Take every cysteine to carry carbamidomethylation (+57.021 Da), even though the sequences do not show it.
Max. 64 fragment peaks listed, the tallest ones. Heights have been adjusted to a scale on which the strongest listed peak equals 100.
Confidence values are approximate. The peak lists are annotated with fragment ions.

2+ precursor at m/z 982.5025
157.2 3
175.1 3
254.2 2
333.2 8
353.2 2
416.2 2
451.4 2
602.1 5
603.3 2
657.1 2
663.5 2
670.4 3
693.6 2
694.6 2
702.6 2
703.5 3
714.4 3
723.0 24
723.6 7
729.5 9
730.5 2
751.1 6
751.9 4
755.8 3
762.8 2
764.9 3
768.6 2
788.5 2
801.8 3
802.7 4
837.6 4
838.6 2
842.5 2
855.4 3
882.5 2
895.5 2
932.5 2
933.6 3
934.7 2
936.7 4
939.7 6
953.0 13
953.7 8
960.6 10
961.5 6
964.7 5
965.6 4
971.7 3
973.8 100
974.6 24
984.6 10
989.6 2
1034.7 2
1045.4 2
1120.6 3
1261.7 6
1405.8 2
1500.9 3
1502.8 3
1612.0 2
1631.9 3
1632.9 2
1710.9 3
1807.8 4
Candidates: none found
Observed mass: 1962.990 Da

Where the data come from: The sample was obtained from Methylorubrum extorquens PA1. Recorded for this sample: strain: PA1; material: bacterial cells. Enzymatic digestion was performed using trypsin. MS/MS on Orbitrap Fusion, fragmentation by HCD. Fragment tolerance: 0.5 m/z.